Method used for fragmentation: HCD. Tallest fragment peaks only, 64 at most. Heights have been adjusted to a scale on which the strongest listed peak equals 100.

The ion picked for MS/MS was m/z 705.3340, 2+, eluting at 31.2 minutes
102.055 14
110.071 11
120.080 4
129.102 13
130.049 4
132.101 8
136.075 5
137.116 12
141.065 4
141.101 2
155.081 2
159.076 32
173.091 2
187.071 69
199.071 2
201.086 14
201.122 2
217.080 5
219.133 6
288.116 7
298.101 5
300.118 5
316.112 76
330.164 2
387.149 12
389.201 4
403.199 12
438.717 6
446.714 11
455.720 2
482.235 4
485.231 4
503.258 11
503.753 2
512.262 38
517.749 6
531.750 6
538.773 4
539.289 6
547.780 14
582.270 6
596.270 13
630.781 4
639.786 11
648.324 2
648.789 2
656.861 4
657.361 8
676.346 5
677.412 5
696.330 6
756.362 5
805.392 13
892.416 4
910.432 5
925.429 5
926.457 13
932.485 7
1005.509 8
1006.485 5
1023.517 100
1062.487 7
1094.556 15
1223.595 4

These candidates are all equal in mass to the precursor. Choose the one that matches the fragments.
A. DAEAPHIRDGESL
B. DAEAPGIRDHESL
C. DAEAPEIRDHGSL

DAEAPGIRDHESL, option B. The number of matched b and y ions is 15 for A, 18 for B and 13 for C.

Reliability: 0.99
Explained peaks: imm(E) = 102.06, imm(H) = 110.07, y1 = 132.10, internal-PG = 155.08, a2 = 159.08, internal-AE-CO = 173.09, b2 = 187.07, internal-ES-H2O = 199.07, internal-AE = 201.09, y2-H2O = 201.12, internal-ES = 217.08, y2 = 219.13, a3 = 288.12, b3-H2O = 298.10, b3 = 316.11, y3-H2O = 330.16, b4 = 387.15, y4 = 485.23, y9-H2O^2+ = 503.26, y9-NH3^2+ = 503.75, y9^2+ = 512.26, b10^2+ = 531.75, y10-H2O^2+ = 538.77, internal-PGIRD = 539.29, y10^2+ = 547.78, b11^2+ = 596.27, b12-H2O^2+ = 630.78, b12^2+ = 639.79, internal-PGIRDH = 676.35, precursor-H2O^2+ = 696.33, y6 = 756.36, b9 = 925.43, y8 = 926.46, y9-H2O = 1005.51, y9-NH3 = 1006.49, y9 = 1023.52, b10 = 1062.49, y10 = 1094.56, y11 = 1223.60